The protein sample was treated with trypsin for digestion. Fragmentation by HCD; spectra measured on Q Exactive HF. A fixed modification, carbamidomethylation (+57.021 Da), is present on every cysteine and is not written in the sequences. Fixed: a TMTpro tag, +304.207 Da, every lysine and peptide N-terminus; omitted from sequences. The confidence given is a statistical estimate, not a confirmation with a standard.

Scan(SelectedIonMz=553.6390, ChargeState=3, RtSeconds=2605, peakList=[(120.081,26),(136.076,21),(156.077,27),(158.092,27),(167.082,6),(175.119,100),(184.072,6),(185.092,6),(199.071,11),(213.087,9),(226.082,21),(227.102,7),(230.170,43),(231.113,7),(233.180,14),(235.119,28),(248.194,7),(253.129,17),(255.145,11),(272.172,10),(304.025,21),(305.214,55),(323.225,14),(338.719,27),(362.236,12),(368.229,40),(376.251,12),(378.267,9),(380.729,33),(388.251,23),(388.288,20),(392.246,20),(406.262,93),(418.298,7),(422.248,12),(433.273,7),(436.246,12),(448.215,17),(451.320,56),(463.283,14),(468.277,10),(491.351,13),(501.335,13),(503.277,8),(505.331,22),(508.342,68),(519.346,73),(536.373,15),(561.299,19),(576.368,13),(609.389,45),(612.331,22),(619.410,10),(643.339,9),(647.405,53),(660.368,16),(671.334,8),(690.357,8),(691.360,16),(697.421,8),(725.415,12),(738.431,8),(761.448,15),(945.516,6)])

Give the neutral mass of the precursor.
It is 1657.895 Da, since (m/z − 1.00728) × 3 gives that value.

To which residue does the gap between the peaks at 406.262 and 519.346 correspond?
Here the gap is 113.084, a match for leucine or isoleucine (L/I) with its residue mass of 113.084.

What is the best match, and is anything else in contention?
  TLQNCETGK	0.99

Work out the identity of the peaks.
b_1 = 406.262; b_2 = 519.346; y_2 = 508.342; y_1 = 451.320; intact tag = 305.214; b_3 = 647.405; y_3 = 609.389; b_4 = 761.448; b_2-H2O = 501.335; a_2 = 491.351; a_3 = 619.410; a_1 = 378.267; y_4 = 738.431

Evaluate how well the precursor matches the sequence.
Against the calculated m/z of 553.6391, the error is -0.2 ppm.